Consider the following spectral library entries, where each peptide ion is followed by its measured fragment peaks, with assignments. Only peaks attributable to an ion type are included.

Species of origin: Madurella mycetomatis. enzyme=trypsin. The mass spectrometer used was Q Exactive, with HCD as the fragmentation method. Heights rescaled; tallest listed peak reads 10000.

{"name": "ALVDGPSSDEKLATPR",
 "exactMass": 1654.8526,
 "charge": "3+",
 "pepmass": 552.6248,
 "peaks": [[155.082,900,"GP internal"],[157.134,10000,"a2"],[175.119,1365,"y1"],[185.128,4927,"b2"],[215.103,724,"VD internal"],[255.145,1368,"y2-NH3"],[272.172,2140,"y2"],[373.220,1583,"y3"],[387.150,1049,"PSSD internal"],[444.256,3484,"y4"],[516.194,810,"PSSDE internal"],[557.342,4099,"y5"],[600.816,1833,"y11(2+)"],[629.326,2788,"y12(2+)"],[685.435,3032,"y6"],[686.838,1241,"y13(2+)"],[814.484,2952,"y7"],[929.506,2908,"y8"],[1016.537,3401,"y9"],[1103.570,3784,"y10"]]}
Confidence in the match: very strong

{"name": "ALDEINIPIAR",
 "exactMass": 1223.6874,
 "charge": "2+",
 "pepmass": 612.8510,
 "peaks": [[157.134,6377,"a2"],[175.119,3491,"y1"],[183.149,1814,"IP-CO internal"],[185.129,3186,"b2"],[200.139,637,"IN-CO internal"],[211.144,1234,"IP internal"],[217.082,1038,"DE-CO internal"],[228.135,1455,"IN internal"],[229.118,681,"LD internal"],[245.076,4509,"DE internal"],[246.156,645,"y2"],[282.181,1196,"PIA internal"],[300.155,3523,"b3"],[358.160,1890,"LDE internal"],[401.203,549,"a4"],[429.198,1324,"b4"],[439.266,3796,"y4-NH3"],[456.293,10000,"y4"],[472.204,770,"DEIN internal"],[569.377,4570,"y5"],[666.389,1112,"y6-NH3"],[683.420,8955,"y6"],[796.505,5103,"y7"],[907.532,893,"y8-H2O"],[925.549,2827,"y8"],[1040.575,6489,"y9"]]}
Confidence in the match: very strong